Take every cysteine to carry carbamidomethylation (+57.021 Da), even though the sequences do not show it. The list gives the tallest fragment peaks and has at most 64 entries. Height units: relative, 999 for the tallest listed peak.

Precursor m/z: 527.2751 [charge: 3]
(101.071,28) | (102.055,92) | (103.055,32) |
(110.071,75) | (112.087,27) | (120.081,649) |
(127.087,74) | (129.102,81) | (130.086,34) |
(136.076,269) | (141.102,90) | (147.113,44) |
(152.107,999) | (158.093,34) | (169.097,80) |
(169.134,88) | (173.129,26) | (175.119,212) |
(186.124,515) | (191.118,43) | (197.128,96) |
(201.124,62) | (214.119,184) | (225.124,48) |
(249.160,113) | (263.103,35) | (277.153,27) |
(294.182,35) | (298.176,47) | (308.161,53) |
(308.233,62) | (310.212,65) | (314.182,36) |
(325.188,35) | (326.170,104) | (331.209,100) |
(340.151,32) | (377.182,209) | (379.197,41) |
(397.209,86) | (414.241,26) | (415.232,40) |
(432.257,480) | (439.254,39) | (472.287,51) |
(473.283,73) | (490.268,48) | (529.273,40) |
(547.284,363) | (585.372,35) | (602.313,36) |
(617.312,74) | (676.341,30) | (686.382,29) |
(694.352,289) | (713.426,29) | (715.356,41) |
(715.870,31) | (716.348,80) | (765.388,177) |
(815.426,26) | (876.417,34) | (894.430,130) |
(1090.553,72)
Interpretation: NVYIK[+68.0262]EAFDTGVR (firm)
Modified residues: crotonylation on K5
Chemical formula: C72H110N18O22
Theoretical neutral mass: 1578.8042 Da
Precursor error: -0.5 ppm
Explained intensity: 65%
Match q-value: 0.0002
Source protein: Tryptophanase (tnaA, Q8XB34)
Protein positions: 152-164
Peaks accounted for: 120.081: imm(F); 186.124: a2; 432.257: y4; 547.284: y5; 694.352: y6; 136.076: imm(Y); 175.119: y1; 377.182: b3; 214.119: b2; 765.388: y7; 894.430: y8; 249.160: internal-YI-CO; 326.170: internal-K[+68.0262]E; 331.209: y3; 102.055: imm(E); 397.209: internal-K[+68.0262]EA; 1090.553: y9; 310.212: internal-IK[+68.0262]; 308.161: internal-K[+68.0262]E-H2O; 490.268: b4; 298.176: internal-K[+68.0262]E-CO; 379.197: internal-K[+68.0262]EA-H2O; 529.273: y5-H2O; 415.232: y4-NH3; 439.254: internal-IK[+68.0262]E; 314.182: y3-NH3; 263.103: internal-FD; 158.093: y1-NH3; 876.417: y8-H2O; 676.341: y6-H2O; 686.382: b5; 277.153: internal-YI; 112.087: imm(R-NH3); 815.426: b6

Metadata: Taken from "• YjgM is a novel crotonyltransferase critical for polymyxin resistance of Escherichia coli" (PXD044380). The material is from Escherichia coli. Proteolysis was carried out with trypsin. The fragmentation method was HCD, and the measurements were made on Q Exactive.